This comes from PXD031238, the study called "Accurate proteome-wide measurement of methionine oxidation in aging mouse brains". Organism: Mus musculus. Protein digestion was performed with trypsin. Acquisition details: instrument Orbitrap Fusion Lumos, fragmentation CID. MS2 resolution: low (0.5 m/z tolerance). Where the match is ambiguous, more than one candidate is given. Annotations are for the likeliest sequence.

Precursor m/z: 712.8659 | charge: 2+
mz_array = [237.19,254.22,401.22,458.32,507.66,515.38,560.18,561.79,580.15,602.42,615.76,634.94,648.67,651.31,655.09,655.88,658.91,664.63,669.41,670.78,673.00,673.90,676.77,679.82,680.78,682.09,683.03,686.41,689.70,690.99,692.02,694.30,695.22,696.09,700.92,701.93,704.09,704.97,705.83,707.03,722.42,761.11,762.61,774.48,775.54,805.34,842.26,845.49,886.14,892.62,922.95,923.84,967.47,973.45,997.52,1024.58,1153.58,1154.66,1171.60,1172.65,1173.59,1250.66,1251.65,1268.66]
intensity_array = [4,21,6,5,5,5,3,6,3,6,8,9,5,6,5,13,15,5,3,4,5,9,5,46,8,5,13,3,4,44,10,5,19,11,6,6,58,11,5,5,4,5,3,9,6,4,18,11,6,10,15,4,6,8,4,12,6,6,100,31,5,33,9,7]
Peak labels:
- y12, 1171.60
- prec-H2O++, 704.09
- b13, 1250.66
- y12 isotope, 1172.65
- b2, 254.22
- b11, 1024.58
- y9, 845.49
- b9-H2O, 892.62
- y8, 774.48
- b13 isotope, 1251.65
- y10, 973.45
- y12-H2O, 1153.58
- y3, 401.22
- y6, 602.42
- b6, 651.31
- b10, 967.47
- y5, 515.38
- y4, 458.32
- b2-NH3, 237.19
- b7, 722.42
- y7-NH3, 686.41
Proposed peptide: PRPTQAATSGGPER (99%)
PTMs: none | Chemical formula: C58H97N21O21 | Monoisotopic mass: 1423.7168 Da | Cleavages seen: 10 of 13 | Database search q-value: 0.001 | Protein's organism: Mus musculus